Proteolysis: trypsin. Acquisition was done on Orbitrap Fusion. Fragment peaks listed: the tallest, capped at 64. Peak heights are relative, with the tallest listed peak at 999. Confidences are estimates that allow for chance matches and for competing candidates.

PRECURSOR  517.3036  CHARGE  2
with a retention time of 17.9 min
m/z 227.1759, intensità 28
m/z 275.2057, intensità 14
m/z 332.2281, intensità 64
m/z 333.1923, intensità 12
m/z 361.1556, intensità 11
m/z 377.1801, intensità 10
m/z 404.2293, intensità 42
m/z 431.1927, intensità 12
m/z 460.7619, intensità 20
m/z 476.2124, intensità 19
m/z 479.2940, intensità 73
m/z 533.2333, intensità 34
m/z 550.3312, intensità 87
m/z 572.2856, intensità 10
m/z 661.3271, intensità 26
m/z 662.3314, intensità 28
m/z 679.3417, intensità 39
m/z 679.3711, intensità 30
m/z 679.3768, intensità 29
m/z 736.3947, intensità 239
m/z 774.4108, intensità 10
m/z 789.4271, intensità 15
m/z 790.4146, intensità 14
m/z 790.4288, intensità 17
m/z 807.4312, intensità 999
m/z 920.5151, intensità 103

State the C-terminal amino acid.
K (lysine).

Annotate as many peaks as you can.
275.2057 is y2 +KK, 332.2281 is y3 +G, 479.2940 is y4 +F, 550.3312 is y5 +A, 679.3768 is y6 +E, 736.3947 is y7 +G, 807.4312 is y8 +A, 920.5151 is y9 +I, 460.7619 is y9²⁺, 227.1759 is b2 +LI, 789.4271 is y8-H2O, 790.4146 is y8-NH3, 333.1923 is int FGK, 404.2293 is int AFGK

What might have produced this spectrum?
LIAGEAFGKK
Confidence: 0.99
Runners-up: none

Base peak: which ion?
m/z 807.4312 is assigned as y8, that is, the last 8 residues (AGEAFGKK), charge 1+.

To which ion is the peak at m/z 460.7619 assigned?
m/z 460.7619 is due to y9²⁺, that is, the last 9 residues (IAGEAFGKK), charge 2+.

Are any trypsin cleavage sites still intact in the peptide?
1 missed: after K9.